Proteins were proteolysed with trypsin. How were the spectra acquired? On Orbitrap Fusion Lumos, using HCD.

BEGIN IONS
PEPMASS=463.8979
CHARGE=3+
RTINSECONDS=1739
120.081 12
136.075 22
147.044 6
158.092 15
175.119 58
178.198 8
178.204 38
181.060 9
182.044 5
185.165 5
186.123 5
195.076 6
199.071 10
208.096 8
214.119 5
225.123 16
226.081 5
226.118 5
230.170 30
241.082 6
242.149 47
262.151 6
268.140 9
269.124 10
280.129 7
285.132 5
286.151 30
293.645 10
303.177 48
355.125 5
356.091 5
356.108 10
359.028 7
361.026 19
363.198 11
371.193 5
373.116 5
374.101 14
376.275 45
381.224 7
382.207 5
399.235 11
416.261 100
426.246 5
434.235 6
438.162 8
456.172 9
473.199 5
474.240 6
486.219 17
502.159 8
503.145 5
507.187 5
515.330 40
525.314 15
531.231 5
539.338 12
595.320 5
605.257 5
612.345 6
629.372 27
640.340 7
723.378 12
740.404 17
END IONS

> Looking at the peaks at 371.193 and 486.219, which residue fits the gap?
Difference 115.026, in line with aspartate (D) (residue mass 115.027).

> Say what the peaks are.
175.12: y1 +R
303.18: y2 +Q
416.26: y3 +L
515.33: y4 +V
629.37: y5 +N
242.15: b2 +LQ
371.19: b3 +E
486.22: b4 +D
158.09: y1-NH3
286.15: y2-NH3
399.24: y3-NH3
612.35: y5-NH3
740.40: y6-NH3
225.12: b2-NH3
186.12: int NV-CO
214.12: int NV

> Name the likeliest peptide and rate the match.
LQEDM[Oxidation]QNVLQR
Match confidence: secure

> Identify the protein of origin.
Acyl-CoA-binding domain-containing protein 5 (Acbd5, Q5XG73), residues 433 to 443.

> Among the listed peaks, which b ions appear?
b2, b3 and b4.